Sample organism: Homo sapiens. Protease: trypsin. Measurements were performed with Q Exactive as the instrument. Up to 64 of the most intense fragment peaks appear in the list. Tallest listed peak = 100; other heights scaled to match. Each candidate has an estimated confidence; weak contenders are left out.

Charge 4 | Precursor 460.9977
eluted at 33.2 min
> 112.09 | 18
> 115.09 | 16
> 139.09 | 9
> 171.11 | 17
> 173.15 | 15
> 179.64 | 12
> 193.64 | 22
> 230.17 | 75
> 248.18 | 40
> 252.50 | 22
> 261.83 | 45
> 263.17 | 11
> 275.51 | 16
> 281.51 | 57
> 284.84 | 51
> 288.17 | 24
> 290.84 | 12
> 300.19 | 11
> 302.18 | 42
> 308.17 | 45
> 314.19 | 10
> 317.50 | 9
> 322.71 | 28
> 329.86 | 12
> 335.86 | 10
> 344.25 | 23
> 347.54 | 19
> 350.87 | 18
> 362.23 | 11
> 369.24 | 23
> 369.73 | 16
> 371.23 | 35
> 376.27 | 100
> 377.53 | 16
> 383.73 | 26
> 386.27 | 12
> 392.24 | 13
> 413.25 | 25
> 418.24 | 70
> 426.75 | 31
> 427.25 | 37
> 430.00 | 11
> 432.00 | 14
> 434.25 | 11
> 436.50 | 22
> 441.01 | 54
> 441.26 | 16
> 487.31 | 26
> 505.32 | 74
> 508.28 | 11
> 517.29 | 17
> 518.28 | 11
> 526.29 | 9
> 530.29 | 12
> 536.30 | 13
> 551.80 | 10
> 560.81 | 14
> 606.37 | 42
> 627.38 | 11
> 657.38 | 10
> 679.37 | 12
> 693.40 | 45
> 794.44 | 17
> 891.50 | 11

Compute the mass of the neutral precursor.
Take the m/z, subtract 1.00728, multiply what remains by 4, and you get 1839.962 Da.

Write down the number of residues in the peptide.
The peptide has 12 residues.

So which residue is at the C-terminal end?
K (lysine).

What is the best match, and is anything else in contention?
(tmt)-RPSGRS(ph)PTSTEK(tmt) (0.99)

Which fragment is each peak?
376.27 = y_1, 505.32 = y_2, 606.37 = y_3, 693.40 = y_4, 794.44 = y_5, 891.50 = y_6, 386.27 = b_1, 193.64 = b_1^2, 627.38 = b_4, 314.19 = b_4^2, 392.24 = b_5^2, 261.83 = b_5^3, 317.50 = b_6^3, 487.31 = y_2-18, 679.37 = y_11-98^2, 383.73 = b_5-17^2, 426.75 = b_6-98^2, 436.50 = p-98^4, 112.09 = immonium R-17, 230.17 = tag ion

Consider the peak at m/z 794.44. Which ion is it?
At m/z 794.44: y_5, corresponding to the last 5 residues (TSTEK), charge 1+.

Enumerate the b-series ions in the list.
b1, b4, b5 and b6.

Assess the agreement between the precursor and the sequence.
The calculated m/z equals 460.9975; accordingly, the error equals +0.4 ppm.

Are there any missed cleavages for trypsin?
1 altogether: after R5.